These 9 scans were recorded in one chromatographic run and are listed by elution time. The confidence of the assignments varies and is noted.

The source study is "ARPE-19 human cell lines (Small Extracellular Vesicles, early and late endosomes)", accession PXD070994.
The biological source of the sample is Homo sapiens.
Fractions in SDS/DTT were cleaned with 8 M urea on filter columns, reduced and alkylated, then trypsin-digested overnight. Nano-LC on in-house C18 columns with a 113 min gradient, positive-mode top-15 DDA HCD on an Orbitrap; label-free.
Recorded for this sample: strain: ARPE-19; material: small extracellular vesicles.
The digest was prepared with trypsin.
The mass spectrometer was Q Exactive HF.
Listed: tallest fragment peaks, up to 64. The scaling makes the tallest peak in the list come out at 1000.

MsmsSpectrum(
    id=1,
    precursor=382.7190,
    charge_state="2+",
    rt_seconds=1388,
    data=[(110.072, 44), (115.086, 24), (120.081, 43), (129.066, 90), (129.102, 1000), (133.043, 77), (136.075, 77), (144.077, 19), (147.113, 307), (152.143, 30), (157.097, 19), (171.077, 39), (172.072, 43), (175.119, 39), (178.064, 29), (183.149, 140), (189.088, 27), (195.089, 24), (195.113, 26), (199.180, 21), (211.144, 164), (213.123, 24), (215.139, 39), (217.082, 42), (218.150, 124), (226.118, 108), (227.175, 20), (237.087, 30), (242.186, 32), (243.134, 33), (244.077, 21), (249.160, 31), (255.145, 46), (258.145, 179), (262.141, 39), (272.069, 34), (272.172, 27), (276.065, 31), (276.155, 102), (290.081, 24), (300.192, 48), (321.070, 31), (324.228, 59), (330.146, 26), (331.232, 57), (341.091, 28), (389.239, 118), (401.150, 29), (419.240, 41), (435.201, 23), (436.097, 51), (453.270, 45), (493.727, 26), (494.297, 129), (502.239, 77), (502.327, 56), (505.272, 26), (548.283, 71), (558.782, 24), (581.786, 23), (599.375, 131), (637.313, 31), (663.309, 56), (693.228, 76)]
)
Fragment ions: 129.10: y1-H2O, 136.08: imm Y, 144.08: a2, 147.11: y1, 172.07: b2, 218.15: y2, 331.23: y3, 494.30: y4
Top hit: NGVYLAK
Posterior probability: 80%
Observed mass: 763.423 Da

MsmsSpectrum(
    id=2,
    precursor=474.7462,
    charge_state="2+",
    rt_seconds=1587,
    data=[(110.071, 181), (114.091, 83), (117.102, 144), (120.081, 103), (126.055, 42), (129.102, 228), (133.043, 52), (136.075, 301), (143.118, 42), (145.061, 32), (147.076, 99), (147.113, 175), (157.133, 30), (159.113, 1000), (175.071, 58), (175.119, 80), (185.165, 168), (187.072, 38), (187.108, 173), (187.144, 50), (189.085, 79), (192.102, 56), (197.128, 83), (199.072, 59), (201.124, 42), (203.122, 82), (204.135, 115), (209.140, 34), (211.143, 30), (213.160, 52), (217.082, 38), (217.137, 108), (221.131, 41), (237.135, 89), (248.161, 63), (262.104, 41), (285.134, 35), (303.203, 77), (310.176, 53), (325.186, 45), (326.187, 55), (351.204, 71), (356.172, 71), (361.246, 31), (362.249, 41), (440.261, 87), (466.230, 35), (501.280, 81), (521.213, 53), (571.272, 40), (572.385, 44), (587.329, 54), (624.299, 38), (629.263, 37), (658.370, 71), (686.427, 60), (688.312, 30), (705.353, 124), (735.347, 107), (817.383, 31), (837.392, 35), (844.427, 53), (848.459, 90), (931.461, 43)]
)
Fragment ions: nothing assigned
Top hit: none found
Observed mass: 947.478 Da

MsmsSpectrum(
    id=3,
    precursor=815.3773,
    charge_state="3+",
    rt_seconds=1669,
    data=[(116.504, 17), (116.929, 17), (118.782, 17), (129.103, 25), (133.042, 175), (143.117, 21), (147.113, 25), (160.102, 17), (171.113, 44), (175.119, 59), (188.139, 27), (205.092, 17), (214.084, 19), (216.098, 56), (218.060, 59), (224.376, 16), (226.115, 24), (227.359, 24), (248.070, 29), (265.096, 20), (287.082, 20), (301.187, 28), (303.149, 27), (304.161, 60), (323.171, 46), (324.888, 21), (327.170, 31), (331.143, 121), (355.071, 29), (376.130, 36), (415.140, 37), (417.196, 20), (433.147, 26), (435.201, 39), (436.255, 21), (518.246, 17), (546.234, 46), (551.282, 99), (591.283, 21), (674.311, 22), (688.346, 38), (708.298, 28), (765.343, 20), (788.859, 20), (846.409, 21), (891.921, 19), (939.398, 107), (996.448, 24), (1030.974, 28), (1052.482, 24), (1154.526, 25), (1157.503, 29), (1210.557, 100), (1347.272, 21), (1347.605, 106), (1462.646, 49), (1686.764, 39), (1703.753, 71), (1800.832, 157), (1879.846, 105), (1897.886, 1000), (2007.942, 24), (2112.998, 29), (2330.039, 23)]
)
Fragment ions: nothing assigned
Top hit: unidentified
Observed mass: 2443.110 Da

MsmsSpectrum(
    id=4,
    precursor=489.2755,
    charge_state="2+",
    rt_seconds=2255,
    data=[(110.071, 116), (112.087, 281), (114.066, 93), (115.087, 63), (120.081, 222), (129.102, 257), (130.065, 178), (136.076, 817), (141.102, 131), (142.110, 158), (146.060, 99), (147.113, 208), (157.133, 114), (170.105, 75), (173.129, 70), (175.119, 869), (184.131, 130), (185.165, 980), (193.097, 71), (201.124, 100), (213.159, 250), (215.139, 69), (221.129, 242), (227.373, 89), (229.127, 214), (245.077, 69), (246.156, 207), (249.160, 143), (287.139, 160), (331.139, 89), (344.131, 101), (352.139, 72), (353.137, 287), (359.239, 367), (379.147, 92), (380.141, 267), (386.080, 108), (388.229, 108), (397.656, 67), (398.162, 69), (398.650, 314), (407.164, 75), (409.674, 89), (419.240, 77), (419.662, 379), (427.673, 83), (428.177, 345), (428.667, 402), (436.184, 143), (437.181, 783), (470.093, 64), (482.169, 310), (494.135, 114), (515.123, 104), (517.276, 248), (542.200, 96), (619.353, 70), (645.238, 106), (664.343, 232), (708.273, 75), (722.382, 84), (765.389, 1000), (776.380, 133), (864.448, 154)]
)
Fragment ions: 112.09: imm R-NH3, 120.08: imm F, 175.12: y1, 185.17: a2, 213.16: b2, 388.23: y3, 517.28: y4, 664.34: y5, 765.39: y6, 864.45: y7
Top hit: LVTFENVR
Posterior probability: 90%
Molecular formula: C44H72N12O13
Theoretical neutral mass: 976.5342 Da
Mass error: +2.3 ppm
Source protein: Protein transport protein Sec31A (SEC31A, O94979)
Observed mass: 976.536 Da

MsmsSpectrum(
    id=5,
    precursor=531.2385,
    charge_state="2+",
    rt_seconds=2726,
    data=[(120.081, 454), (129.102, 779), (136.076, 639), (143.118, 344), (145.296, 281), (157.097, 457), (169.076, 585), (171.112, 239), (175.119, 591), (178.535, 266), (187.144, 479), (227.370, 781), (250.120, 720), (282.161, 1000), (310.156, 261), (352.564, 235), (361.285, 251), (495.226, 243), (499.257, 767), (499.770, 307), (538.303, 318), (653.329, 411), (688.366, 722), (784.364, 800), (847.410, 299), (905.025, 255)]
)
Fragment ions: 136.08: imm Y, 175.12: y1, 250.12: a2, 538.30: y4, 653.33: y5, 784.36: y6
Top hit: NYMDYLSR
Posterior probability: 85%
Molecular formula: C46H68N12O15S
Theoretical neutral mass: 1060.4648 Da
Mass error: -2.2 ppm
Source protein: Exocyst complex component 1 (EXOC1, Q9NV70)
Observed mass: 1060.462 Da

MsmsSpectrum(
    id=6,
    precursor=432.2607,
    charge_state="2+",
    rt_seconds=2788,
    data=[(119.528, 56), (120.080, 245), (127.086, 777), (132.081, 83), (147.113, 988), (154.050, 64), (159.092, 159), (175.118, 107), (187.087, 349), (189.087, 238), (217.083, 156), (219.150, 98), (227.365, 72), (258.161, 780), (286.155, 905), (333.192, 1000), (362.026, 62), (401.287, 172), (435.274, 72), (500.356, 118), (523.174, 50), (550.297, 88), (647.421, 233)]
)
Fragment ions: nothing assigned
Top hit: none found
Observed mass: 862.507 Da

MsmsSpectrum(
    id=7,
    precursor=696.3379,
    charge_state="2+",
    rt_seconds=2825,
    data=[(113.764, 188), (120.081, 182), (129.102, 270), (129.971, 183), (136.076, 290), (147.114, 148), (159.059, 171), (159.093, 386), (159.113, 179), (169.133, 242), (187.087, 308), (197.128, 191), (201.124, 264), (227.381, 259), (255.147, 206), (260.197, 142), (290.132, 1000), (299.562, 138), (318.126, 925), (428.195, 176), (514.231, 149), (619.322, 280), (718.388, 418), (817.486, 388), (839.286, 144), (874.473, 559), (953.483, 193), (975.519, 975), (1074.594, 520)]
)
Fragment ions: nothing assigned
Top hit: unknown
Observed mass: 1390.661 Da

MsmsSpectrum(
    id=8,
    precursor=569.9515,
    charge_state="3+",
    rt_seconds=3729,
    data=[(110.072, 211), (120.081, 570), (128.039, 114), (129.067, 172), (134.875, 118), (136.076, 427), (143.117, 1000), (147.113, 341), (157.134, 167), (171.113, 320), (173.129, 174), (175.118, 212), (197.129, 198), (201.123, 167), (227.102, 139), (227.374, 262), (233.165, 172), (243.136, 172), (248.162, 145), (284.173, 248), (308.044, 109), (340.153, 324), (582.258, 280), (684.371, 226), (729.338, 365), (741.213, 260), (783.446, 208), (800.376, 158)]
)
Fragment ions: nothing assigned
Top hit: not identified
Observed mass: 1706.833 Da

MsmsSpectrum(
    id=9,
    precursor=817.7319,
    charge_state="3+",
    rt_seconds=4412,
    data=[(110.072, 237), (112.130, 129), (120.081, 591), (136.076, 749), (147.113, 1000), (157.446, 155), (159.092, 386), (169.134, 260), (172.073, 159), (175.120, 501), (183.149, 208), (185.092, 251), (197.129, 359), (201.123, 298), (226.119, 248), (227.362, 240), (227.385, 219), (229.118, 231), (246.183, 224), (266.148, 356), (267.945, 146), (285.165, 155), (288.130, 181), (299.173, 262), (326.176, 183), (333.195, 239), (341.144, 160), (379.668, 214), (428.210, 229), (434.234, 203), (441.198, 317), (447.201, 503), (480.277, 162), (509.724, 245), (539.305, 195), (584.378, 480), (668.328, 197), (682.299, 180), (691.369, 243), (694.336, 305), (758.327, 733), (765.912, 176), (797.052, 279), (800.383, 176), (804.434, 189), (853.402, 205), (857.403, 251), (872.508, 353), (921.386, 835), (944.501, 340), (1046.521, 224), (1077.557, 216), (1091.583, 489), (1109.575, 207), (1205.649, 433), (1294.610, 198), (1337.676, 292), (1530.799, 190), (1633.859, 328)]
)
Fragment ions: 120.08: imm F, 136.08: imm Y, 147.11: y1, 246.18: y2, 285.17: b2, 379.67: b6 2+, 441.20: int PVED, 509.72: b8 2+, 584.38: y5, 758.33: b6, 765.91: y13 2+, 872.51: y7, 921.39: b7, 1205.65: y10, 1530.80: y13
Top hit: QRNPM(+15.99)DYPVEDAFC(+57.02)KPQLVK
Posterior probability: 90%
Molecular formula: C107H167N29O33S2
Theoretical neutral mass: 2450.1723 Da
Mass error: +0.7 ppm
Source protein: Retinoic acid-induced protein 3 (GPRC5A, Q8NFJ5)
Observed mass: 2450.174 Da